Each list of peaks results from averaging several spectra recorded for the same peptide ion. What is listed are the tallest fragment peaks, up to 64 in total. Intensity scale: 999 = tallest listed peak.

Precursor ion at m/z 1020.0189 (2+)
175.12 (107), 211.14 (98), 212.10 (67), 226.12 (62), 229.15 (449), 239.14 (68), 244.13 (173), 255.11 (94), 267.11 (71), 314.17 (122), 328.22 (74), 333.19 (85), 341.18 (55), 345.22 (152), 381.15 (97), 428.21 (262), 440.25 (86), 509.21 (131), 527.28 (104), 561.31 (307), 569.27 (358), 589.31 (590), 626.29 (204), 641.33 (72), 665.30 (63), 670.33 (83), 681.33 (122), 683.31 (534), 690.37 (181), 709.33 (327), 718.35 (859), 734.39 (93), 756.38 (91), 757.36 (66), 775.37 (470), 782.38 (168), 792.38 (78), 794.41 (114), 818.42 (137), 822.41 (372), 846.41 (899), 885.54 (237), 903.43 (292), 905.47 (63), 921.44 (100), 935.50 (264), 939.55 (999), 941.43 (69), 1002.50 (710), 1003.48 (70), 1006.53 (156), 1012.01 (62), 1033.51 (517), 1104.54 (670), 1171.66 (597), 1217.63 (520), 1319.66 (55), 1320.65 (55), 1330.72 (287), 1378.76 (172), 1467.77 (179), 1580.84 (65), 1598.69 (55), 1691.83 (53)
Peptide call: SANGELHLIAPYNQADAVR - 0.90
Modifications: none
Formula: C88H139N27O29
Monoisotopic mass: 2038.0232 Da
Source protein: tRNA (adenine(37)-N6)-methyltransferase (trmO, P28634)
Protein positions: 31-49
Order not shown by the fragments: S1-E5, P11-D16, A17-V18
Annotated peaks: y1 175.12, b3-H2O 255.11, y3 345.22, a7 681.33, b7 709.33, y13²⁺ 734.39, a8 794.41, b8 822.41, b9 935.50, b10 1006.53, y9 1033.51, y10 1104.54, y11 1217.63, y12 1330.72, y13 1467.77, y14 1580.84

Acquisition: organism=Escherichia coli. Fragmentation was done with HCD.